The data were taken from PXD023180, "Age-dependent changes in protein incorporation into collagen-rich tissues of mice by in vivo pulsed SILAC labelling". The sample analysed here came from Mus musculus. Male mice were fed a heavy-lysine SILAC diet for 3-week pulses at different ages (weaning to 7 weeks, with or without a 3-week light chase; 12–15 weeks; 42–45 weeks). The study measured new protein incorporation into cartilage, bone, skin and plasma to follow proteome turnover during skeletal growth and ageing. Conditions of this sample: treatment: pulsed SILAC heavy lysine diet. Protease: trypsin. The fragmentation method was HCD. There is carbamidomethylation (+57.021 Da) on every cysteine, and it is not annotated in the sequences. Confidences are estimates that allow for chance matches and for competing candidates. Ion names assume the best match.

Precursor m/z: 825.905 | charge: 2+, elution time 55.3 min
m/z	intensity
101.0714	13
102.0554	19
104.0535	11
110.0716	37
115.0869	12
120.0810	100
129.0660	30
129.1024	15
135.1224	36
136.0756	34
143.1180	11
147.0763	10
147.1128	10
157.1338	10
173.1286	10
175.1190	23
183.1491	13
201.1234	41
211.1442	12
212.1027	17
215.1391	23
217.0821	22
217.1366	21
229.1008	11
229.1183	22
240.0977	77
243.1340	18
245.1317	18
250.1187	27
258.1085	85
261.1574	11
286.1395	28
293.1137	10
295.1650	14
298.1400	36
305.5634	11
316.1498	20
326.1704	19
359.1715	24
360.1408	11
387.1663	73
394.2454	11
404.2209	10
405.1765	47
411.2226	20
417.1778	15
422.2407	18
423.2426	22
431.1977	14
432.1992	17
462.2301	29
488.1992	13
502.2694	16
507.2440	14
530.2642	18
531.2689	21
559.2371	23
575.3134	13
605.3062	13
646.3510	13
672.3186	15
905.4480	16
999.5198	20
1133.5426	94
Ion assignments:
mz,ion
147.11,y1 +K
261.16,y2 +N
462.23,y4 +SN
575.31,y5 +I
646.35,y6 +A
905.45,y8 +MQ
1133.54,y10 +PM
258.11,b2 +EQ
405.18,b3 +F
129.10,y1-H2O
240.10,b2-H2O
387.17,b3-H2O
102.06,a1
360.14,internal-PMM
488.20,internal-PMMQ
559.24,internal-PMMQA
672.32,internal-PMMQAI
101.07,Imm-Q
104.05,Imm-M
120.08,Imm-F
ID: EQFLPMMQAISNNK
ID confidence: high
Chemical formula: C71H115N19O22S2 | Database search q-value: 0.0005 | Measured neutral mass: 1649.795 Da | Specificity: one end was not made by the enzyme | Order taken from the database: E1-Q2, P5-M6, M7-Q8, S11-N12